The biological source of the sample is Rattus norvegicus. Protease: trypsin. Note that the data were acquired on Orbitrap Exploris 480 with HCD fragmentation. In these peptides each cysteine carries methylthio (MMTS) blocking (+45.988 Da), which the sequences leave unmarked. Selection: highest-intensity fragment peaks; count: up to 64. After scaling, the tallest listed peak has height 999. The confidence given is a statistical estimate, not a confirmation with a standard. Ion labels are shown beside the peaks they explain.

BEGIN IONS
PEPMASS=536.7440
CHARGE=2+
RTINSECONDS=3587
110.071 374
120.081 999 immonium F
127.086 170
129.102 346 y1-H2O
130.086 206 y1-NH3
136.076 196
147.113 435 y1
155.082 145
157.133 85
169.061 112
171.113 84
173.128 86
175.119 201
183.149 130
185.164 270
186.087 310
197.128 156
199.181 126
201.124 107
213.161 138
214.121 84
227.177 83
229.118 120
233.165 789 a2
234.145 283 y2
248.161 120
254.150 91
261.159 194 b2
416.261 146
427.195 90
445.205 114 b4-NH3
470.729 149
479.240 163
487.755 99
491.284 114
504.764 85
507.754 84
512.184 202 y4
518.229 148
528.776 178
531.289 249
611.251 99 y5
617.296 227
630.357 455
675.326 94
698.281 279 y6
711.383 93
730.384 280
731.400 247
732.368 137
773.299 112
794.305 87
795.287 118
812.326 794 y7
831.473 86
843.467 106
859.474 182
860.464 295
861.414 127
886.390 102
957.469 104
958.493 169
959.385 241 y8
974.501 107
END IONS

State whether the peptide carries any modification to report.
None.

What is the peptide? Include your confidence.
LFNSVCESK
Match confidence: almost certain